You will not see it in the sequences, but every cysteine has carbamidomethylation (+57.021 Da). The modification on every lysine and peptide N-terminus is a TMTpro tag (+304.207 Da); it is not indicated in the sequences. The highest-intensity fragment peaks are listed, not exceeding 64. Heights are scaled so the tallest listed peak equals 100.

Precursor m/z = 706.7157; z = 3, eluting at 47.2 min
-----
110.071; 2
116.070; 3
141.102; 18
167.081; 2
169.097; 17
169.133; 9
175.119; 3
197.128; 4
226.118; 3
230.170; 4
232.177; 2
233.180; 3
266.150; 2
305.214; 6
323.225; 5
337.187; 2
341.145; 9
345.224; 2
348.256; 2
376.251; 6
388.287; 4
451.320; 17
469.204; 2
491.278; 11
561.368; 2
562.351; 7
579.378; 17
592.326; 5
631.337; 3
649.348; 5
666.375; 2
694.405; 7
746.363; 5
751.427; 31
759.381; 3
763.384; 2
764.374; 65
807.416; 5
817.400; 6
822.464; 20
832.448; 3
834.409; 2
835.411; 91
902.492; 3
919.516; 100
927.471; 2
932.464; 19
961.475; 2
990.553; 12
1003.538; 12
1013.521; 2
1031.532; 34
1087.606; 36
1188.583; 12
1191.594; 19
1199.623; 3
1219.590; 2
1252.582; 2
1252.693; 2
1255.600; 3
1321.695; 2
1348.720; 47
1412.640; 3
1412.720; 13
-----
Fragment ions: y1 (451.320), y2 (579.378), y3 (694.405), y4 (751.427), y5 (822.464), y6 (919.516), y7 (990.553), y8 (1087.606), b1 (376.251), b2 (491.278), b3 (592.326), b4 (649.348), b5 (764.374), b6 (835.411), b7 (932.464), b8 (1031.532), b10 (1199.623), y2-H2O (561.368), y2-NH3 (562.351), y6-NH3 (902.492), b4-H2O (631.337), b5-H2O (746.363), b6-H2O (817.400), b8-H2O (1013.521), a1 (348.256), a6 (807.416), a8 (1003.538), int(AP-CO) (141.102), int(AP) (169.097), int(PV-CO) (169.133), int(PV) (197.128), int(PAG) (226.118), int(PAP) (266.150), int(PAPA) (337.187), int(GDAP) (341.145), int(PAGDQ) (469.204), intact tag (305.214)
Best candidate: ADTGDAPVPAPAGDQK, almost certain
PTMs: only the fixed ones
Mass error: +0.1 ppm
Cleavages seen: 15 of 15
Organism: Rattus norvegicus
Neutral mass: 2117.125 Da
Residues whose order the peaks leave open: none

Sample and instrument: The origin of the sample is Rattus norvegicus. Recorded for this sample: material: hippocampus; time: aged (70 weeks old at start); tmt mix: ethanol gavage and water gavage rats; fraction: 15. Enzyme: trypsin. What were the spectra measured on? Q Exactive HF.